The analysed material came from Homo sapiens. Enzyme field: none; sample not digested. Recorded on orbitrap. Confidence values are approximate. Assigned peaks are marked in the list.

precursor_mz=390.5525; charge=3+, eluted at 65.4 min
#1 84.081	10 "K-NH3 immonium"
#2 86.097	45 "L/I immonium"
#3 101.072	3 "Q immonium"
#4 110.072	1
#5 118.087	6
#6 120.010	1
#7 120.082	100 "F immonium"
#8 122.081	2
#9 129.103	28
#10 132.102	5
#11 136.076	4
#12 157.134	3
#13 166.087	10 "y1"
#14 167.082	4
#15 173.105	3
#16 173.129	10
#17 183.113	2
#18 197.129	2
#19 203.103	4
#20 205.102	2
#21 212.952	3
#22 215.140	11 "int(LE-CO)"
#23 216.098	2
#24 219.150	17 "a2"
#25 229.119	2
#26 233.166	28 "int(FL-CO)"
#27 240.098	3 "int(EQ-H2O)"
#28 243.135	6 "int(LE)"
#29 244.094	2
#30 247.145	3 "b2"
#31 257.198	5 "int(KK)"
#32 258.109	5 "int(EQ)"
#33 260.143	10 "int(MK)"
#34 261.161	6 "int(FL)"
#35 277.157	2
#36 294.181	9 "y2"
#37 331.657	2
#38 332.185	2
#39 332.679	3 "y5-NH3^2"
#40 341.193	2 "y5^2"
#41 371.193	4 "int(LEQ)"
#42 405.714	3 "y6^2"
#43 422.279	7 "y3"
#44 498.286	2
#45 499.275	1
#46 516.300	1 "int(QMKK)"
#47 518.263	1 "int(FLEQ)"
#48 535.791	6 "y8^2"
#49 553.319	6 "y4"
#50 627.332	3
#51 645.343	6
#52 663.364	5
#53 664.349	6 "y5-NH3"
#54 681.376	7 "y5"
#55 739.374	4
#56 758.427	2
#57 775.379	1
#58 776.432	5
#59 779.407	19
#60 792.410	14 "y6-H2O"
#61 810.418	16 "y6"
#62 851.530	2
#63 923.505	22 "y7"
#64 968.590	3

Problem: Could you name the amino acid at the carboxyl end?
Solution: Phenylalanine [F].

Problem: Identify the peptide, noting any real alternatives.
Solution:
1) VFLEQMKKF (prob. 0.99)

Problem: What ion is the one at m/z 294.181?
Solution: mz=294.181; ion=y2; description=the last 2 residues (KF), charge 1+

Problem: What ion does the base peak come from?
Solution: The peak at m/z 120.082 belongs to F immonium, i.e. the immonium ion of phenylalanine.